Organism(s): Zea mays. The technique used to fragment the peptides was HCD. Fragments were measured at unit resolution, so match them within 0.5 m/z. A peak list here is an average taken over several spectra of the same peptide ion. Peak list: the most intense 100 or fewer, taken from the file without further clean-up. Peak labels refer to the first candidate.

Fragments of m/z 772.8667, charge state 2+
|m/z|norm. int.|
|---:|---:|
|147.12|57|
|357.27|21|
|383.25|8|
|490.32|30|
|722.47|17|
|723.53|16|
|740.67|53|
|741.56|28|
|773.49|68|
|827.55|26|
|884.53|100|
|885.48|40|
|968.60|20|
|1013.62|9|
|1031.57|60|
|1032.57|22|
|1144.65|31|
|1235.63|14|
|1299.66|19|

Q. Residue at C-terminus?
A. K (lysine).

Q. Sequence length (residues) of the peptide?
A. It contains 14 residues.

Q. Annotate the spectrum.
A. y1 (147.12); y4 (490.32); y6 (740.67); y7 (827.55); y8 (884.53); y9 (1031.57); y10 (1144.65); b12 (1299.66); y3-H2O (357.27); y6-H2O (722.47); y9-H2O (1013.62); b4-H2O (383.25); y6 iso1 (741.56); y8 iso1 (885.48); y9 iso1 (1032.57)

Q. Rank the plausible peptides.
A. AAEELM[+15.9949]GSHLDEVK, very high, 99%

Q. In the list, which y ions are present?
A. y1, y4, y6, y7, y8, y9 and y10.